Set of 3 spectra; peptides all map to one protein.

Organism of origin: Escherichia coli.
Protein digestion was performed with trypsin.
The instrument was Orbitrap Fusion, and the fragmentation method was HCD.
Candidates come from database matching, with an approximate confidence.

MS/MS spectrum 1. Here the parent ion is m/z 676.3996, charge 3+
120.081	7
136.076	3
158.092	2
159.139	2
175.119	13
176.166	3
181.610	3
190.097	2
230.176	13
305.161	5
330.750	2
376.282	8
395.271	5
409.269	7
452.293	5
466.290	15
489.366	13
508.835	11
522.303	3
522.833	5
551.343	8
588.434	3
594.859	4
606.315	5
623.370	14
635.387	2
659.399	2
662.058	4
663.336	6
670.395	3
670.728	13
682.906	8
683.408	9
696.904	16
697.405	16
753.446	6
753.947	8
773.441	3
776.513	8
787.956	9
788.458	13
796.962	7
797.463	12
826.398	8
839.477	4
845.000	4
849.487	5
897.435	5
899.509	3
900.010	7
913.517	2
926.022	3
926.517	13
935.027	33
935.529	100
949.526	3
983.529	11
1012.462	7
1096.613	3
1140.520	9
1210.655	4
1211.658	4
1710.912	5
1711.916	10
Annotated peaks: y1 +R 175.119, y4 +SLF 522.303, y5 +I 635.387, y7 +GF 839.477, y8 +S 926.517, y9 +G 983.529, y10 +L 1096.613, y11 +N 1210.655, b3++ +[TMT6plex]-TK[TMT6plex]E 409.269, b4++ +N 466.290, b5++ +L 522.833, b6++ +G 551.343, b7++ +S 594.859, b8++ +G 623.370, b9++ +F 696.904, b10++ +I 753.446, b11++ +S 796.962, y1-NH3 158.092, y2-NH3 305.161, b11-H2O++ 787.956, b11-NH3++ 788.458, b12-NH3++ 845.000, p-H2O+++ 670.395, p-NH3+++ 670.728, Imm-F 120.081, b9++ iso1 697.405, b10++ iso1 753.947, b11++ iso1 797.463, y11 iso1 1211.658
Peptide candidates:
  [TMT6plex]-TK[TMT6plex]ENLGSGFISLFR, probability 99%

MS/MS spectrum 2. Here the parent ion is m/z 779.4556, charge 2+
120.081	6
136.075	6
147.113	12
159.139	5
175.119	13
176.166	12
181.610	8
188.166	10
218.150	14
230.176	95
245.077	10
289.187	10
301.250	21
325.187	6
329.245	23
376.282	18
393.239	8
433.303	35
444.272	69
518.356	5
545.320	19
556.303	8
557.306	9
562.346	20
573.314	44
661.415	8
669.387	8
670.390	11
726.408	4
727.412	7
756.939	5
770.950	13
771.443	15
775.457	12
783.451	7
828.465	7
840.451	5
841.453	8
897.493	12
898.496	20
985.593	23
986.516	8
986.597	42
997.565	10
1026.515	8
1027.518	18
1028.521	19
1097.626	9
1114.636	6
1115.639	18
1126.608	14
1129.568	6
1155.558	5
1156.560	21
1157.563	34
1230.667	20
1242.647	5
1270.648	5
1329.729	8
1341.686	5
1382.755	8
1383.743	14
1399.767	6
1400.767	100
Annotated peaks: y1 +K[TMT6plex] 376.282, y2 +G 433.303, y3 +E 562.346, y4 +V 661.415, y5 +N 775.457, y7 +PL 985.593, y8 +E 1114.636, b1 +[TMT6plex]-V 329.245, b2 +D 444.272, b3 +E 573.314, b5 +PL 783.451, b6 +N 897.493, y8-NH3 1097.626, a1 301.250, a3 545.320, p-NH3++ 770.950
Peptide candidates:
  [TMT6plex]-VDEPLNVEGK[TMT6plex], probability 99%

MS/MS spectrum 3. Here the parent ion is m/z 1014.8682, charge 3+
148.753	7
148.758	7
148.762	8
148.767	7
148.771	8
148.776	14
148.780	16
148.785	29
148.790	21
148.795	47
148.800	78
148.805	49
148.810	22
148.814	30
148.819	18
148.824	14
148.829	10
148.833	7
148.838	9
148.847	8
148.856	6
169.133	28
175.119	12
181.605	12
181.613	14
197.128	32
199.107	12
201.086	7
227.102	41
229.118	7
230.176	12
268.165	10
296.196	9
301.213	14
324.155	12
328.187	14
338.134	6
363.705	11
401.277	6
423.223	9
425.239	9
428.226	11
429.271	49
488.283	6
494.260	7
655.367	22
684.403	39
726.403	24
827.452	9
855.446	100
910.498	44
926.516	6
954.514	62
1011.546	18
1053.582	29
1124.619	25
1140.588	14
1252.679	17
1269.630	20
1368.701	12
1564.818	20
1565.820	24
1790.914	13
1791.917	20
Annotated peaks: y1 +R 175.119, y4 +AIE 488.283, y6 +PV 684.403, y8 +PE 910.498, y9 +T 1011.546, y10 +E 1140.588, y11 +E 1269.630, y12 +V 1368.701, y14 +PV 1564.818, y16 +PE 1790.914, b1 +[TMT6plex]-A 301.213, b2 +Q 429.271, b4 +PE 655.367, b5 +A 726.403, b6 +E 855.446, b7 +V 954.514, b8 +V 1053.582, b9 +A 1124.619, b10 +Q 1252.679, a2 401.277, a6 827.452, a7 926.516, PV-CO internal 169.133, PV internal 197.128, TP internal 199.107, EA internal 201.086, PE internal 227.102, EV internal 229.118, PVA internal 268.165, PVV internal 296.196, PEP internal 324.155, EVV internal 328.187, PEPV internal 423.223, EPVV internal 425.239, PEPVA internal 494.260, y14 iso1 1565.820, y16 iso1 1791.917
Peptide candidates:
  [TMT6plex]-AQPEAEVVAQPEPVVEETPEPVAIER, probability 99%

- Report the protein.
  Signal recognition particle receptor FtsY (ftsY, P10121).

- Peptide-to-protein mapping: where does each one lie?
  AQPEAEVVAQPEPVVEETPEPVAIER (84-109), TKENLGSGFISLFR (206-219), VDEPLNVEGK (282-291).

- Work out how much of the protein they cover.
  In residues: 50 of 497, or 10%.